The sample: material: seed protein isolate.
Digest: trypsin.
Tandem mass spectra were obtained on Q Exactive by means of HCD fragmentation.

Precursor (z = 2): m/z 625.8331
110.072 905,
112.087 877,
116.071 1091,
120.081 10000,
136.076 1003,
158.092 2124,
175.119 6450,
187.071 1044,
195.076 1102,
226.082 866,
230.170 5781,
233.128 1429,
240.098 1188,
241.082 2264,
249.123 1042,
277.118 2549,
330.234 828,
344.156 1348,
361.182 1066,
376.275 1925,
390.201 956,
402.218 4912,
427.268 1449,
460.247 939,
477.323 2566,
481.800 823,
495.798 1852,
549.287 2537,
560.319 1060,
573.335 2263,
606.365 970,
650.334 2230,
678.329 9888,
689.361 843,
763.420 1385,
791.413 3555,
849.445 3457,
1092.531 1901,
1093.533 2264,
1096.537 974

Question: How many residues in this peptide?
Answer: It has 9 residues.

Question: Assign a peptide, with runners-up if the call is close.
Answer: {"(+229.16)-GDFELVGQ(+0.98)R": "98%"}

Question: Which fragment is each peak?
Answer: 112.087 R-NH3 immonium; 120.081 F immonium; 158.092 y1-NH3; 175.119 y1; 187.071 internal GQ(+0.98); 230.170 tag ion; 249.123 internal FE-CO; 277.118 internal FE; 344.156 y3-NH3; 361.182 y3; 390.201 internal FEL; 402.218 b2; 460.247 y4; 549.287 b3; 573.335 y5; 650.334 a4; 678.329 b4; 763.420 a5; 791.413 b5; 849.445 y7

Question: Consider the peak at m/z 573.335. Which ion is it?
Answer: m/z 573.335 is due to y5, that is, the last 5 residues (LVGQR), charge 1+.

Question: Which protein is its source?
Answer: Vicilin, 14 kDa component (P02856, Pisum sativum), residues 108 to 116; it is shared, with other genes numbering 16.

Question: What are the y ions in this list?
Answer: y1, y3, y4, y5 and y7.

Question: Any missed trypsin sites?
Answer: No missed cleavages.